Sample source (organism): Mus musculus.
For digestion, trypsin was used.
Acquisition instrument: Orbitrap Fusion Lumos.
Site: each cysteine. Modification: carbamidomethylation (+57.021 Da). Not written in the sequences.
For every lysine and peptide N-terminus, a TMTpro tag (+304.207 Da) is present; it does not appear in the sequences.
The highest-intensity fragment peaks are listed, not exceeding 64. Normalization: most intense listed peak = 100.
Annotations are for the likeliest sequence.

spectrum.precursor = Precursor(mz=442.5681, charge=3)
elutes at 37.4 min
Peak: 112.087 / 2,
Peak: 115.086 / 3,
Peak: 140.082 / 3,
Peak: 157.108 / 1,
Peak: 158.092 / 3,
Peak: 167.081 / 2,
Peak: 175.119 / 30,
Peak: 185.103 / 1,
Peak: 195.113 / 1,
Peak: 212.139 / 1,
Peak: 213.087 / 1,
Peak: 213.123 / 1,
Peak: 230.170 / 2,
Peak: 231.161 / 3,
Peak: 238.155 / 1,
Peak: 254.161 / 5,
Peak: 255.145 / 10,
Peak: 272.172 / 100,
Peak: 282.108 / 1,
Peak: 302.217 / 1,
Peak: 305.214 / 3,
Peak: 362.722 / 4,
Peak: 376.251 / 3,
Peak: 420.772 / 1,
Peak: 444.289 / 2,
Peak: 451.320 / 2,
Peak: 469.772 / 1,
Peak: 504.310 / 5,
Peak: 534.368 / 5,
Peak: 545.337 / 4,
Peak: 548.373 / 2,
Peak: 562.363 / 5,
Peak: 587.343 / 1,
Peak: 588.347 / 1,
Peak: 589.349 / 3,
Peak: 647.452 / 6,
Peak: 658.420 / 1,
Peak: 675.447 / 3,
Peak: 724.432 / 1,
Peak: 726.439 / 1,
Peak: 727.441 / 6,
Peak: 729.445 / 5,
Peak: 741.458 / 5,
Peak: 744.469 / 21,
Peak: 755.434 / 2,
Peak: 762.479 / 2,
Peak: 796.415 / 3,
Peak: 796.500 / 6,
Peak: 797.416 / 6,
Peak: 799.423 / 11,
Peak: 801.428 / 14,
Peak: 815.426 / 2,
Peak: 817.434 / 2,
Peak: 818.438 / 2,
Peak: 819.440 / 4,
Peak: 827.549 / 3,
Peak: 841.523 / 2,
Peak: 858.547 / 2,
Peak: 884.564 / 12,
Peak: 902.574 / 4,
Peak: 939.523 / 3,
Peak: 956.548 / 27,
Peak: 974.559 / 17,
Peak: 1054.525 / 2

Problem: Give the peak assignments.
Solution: [(175.119, "y1 +R"), (272.172, "y2 +P"), (231.161, "b1²⁺ +R"), (562.363, "b2 +T"), (675.447, "b3 +L"), (1054.525, "b6 +S(+79.97)PD"), (157.108, "y1-H2O"), (158.092, "y1-NH3"), (254.161, "y2-H2O"), (255.145, "y2-NH3"), (545.337, "b2-NH3"), (658.420, "b3-NH3"), (744.469, "b4-H3PO4"), (841.523, "b5-H3PO4"), (956.548, "b6-H3PO4"), (534.368, "a2"), (647.452, "a3"), (213.087, "internal-PD"), (112.087, "immonium R-NH3"), (305.214, "whole tag")]

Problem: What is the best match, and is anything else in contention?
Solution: RTLS(+79.97)PDPR
ID confidence: 0.99